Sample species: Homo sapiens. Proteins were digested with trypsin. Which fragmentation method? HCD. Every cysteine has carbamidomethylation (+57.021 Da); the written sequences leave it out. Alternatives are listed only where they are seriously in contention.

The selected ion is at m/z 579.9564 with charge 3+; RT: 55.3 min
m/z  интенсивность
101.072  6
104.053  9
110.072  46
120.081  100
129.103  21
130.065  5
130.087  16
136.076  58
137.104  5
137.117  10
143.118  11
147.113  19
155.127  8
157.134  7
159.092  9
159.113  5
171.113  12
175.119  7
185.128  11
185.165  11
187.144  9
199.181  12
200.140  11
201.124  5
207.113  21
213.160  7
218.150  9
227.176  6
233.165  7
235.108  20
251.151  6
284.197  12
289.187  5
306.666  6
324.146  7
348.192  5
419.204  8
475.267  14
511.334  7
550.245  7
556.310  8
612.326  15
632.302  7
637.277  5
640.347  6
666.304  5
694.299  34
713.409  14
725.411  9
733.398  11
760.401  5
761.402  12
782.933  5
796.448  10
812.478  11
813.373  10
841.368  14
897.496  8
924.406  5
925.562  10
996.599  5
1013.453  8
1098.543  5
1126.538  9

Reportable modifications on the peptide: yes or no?
Negative.

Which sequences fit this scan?
RDFMSGFTALHWAAK
Estimated confidence: 99%

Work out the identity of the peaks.
147.113 -> y1, 218.150 -> y2, 289.187 -> y3, 475.267 -> y4, 612.326 -> y5, 306.666 -> y5(2+), 725.411 -> y6, 796.448 -> y7, 897.496 -> y8, 419.204 -> b3, 550.245 -> b4, 637.277 -> b5, 694.299 -> b6, 841.368 -> b7, 1013.453 -> b9, 1126.538 -> b10, 632.302 -> b11(2+), 129.103 -> y1-H2O, 130.087 -> y1-NH3, 200.140 -> y2-H2O, 201.124 -> y2-NH3, 924.406 -> b8-H2O, 666.304 -> a6, 813.373 -> a7, 1098.543 -> a10, 157.134 -> AL-CO internal, 185.128 -> AL internal, 251.151 -> LH internal, 324.146 -> HW internal, 104.053 -> imm M, 110.072 -> imm H, 120.081 -> imm F, 159.092 -> imm W

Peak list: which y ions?
y1, y2, y3, y4, y5, y6, y7 and y8.